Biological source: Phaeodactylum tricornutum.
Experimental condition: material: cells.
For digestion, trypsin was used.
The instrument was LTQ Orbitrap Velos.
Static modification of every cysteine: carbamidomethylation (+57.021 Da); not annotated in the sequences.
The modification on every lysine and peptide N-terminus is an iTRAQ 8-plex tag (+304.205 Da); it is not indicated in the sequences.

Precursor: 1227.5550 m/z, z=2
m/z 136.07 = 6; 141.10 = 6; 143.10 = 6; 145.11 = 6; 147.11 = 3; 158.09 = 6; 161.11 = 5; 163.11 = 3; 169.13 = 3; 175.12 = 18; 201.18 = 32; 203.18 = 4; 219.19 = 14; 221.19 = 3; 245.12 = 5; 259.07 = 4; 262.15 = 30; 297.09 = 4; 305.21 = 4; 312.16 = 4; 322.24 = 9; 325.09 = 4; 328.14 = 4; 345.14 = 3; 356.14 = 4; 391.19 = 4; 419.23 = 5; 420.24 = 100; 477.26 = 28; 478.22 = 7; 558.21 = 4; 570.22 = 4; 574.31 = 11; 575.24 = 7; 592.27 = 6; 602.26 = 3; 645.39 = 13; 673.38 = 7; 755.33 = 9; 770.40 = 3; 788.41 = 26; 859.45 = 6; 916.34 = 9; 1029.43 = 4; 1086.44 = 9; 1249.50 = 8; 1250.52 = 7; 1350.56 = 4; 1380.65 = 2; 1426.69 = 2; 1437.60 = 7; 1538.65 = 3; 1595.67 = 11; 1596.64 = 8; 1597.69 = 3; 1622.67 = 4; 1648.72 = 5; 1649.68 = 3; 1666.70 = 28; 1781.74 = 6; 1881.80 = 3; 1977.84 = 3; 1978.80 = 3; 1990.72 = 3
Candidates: none found